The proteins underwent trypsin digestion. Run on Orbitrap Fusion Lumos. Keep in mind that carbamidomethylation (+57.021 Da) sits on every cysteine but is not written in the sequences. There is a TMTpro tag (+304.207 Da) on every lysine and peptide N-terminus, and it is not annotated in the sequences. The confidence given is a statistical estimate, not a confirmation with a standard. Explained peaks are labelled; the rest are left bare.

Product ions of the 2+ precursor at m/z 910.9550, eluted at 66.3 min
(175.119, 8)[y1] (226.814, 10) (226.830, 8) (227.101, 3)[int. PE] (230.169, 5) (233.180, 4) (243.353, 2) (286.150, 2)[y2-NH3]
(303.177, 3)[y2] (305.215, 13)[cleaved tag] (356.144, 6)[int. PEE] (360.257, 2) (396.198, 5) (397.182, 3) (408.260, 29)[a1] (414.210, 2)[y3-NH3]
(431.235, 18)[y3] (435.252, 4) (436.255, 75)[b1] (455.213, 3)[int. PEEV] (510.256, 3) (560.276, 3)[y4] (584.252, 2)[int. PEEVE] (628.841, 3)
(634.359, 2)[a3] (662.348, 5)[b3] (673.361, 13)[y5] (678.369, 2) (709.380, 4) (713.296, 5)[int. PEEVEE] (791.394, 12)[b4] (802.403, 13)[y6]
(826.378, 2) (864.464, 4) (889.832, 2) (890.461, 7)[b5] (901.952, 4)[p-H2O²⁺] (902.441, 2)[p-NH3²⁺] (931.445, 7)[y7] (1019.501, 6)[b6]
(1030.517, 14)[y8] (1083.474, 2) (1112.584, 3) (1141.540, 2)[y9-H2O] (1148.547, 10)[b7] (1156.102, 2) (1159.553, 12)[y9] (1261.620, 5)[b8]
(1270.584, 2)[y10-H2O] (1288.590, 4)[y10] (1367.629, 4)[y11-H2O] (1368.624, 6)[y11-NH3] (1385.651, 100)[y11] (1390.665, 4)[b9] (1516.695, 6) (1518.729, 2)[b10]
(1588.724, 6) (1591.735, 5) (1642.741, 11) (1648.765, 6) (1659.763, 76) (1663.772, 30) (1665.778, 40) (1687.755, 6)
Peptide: MPEEVEELEQQR (99%)
Modifications: only the fixed ones
Elemental formula: C70[13C]7H126N18[15N]2O28S
Precursor mass error: +0.4 ppm
Matched intensity: 61%
Bond coverage: 11 of 11
Stretches of unproven order: none